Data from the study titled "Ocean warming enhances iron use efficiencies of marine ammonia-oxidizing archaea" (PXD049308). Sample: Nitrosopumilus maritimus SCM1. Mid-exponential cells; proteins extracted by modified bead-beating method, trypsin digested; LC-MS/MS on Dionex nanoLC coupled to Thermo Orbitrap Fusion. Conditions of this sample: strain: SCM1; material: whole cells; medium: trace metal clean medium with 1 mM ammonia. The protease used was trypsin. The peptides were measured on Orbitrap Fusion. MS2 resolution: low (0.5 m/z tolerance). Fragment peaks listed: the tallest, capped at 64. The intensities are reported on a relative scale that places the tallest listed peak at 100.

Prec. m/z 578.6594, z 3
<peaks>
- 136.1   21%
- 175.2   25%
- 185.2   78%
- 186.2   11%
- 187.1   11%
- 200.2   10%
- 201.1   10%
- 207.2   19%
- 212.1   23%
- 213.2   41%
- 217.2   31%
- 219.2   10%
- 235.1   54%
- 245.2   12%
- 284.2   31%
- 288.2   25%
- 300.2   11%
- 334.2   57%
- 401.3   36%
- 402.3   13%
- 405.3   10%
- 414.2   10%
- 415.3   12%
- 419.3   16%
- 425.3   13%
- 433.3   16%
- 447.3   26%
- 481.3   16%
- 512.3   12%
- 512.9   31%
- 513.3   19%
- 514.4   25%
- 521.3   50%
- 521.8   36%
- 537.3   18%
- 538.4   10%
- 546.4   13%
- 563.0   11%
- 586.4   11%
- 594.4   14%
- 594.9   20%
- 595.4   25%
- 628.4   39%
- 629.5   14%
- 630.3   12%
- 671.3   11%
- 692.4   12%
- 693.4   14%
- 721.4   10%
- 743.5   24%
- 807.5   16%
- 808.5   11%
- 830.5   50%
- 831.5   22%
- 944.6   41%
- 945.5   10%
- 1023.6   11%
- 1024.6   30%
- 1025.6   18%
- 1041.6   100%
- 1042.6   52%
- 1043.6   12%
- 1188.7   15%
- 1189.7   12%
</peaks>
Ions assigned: {"Y immonium": 136.1, "y1": 175.2, "a2": 185.2, "b2": 213.2, "b3": 284.2, "y2": 288.2, "y3": 401.3, "y3 isotope": 402.3, "a4": 419.3, "b4": 447.3, "y9-18^2+": 512.3, "y4": 514.4, "y9^2+": 521.3, "b5": 546.4, "y10^2+": 594.9, "y5": 628.4, "y5 isotope": 629.5, "b6": 693.4, "y6": 743.5, "y7": 830.5, "y7 isotope": 831.5, "y8": 944.6, "y8 isotope": 945.5, "y9-18": 1023.6, "y9": 1041.6, "y9 isotope": 1042.6, "y10": 1188.7, "y10 isotope": 1189.7}
Best match: IVAYVFPNSDNLILR
Estimated probability: 99%
Lower-ranked matches: -
Chemical formula: C81H128N20O22 | Matched intensity: 57% | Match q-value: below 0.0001 | Neutral mass: 1732.956 Da